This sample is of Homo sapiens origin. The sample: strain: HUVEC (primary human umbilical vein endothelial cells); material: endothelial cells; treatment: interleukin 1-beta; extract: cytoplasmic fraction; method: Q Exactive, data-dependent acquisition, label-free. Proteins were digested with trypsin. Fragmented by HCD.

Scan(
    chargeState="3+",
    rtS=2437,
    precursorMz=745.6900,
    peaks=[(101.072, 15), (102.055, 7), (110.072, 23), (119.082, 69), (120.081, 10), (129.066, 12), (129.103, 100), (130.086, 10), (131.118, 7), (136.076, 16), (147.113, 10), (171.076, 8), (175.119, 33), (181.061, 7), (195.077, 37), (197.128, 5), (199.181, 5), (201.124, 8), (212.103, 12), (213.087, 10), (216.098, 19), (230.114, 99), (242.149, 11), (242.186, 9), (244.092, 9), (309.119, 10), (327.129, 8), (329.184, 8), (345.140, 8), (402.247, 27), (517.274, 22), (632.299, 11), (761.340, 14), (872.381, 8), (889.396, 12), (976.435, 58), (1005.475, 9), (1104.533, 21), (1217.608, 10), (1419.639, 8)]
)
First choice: TQIQSQESDLKSQEDDLNR at M+1
Probability correct: 0.90
Theoretical neutral mass: 2233.0458 Da; Explained intensity: 54%; Stretches of unproven order: T1-Q2, I3-D9, L17-N18
Fragment assignments:
175.119,y1
402.247,y3
517.274,y4
632.299,y5
761.340,y6
889.396,y7
976.435,y8
1104.533,y9
1217.608,y10
230.114,b2
872.381,y7-NH3
212.103,b2-H2O
213.087,b2-NH3
216.098,int QS
242.149,int QI
242.186,int LK
327.129,int SQE-H2O
329.184,int IQS
345.140,int SQE
101.072,imm. Q
102.055,imm. E